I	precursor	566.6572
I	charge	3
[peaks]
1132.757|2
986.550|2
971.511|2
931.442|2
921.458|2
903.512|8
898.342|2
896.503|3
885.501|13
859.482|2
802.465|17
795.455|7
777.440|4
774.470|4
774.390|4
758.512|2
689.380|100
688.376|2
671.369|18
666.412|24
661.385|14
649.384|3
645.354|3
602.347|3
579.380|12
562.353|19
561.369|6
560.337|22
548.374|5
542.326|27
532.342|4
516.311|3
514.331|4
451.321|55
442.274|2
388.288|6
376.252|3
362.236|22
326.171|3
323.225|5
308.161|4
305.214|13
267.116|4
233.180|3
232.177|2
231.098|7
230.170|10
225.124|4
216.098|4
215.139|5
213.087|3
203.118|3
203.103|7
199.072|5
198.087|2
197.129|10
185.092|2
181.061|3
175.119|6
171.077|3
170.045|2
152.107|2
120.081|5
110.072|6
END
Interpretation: (+304.21)-GPTELTESQK(+304.21) - near certain, 99%
Elemental formula: C61[13C]14H126N14[15N]4O25 | Bonds covered: 8 of 9 | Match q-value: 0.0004 | Source protein: Titin (TTN, Q8WZ42) | Position in protein: 9796-9805 | Taxon: Homo sapiens | Observed mass: 1696.950 Da | Residues the ladder does not order: P2-T3
Explained peaks: 451.32 = y1, 579.38 = y2, 666.41 = y3, 795.46 = y4, 896.50 = y5, 362.24 = b1, 560.34 = b3, 689.38 = b4, 802.47 = b5, 903.51 = b6, 561.37 = y2-H2O, 562.35 = y2-NH3, 649.38 = y3-NH3, 777.44 = y4-H2O, 542.33 = b3-H2O, 671.37 = b4-H2O, 885.50 = b6-H2O, 532.34 = a3, 661.39 = a4, 774.47 = a5, 197.13 = int LT-H2O, 198.09 = int SQ-H2O, 203.10 = int TE-CO, 213.09 = int TE-H2O, 215.14 = int LT, 216.10 = int SQ, 231.10 = int TE, 305.21 = tag ion

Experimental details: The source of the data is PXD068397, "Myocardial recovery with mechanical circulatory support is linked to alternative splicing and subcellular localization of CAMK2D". The sample derives from Homo sapiens. Proteins were cut into peptides with trypsin. Data acquired on Q Exactive HF-X. Fragment m/z values are singly charged equivalents where a charge could be assigned, and as recorded otherwise.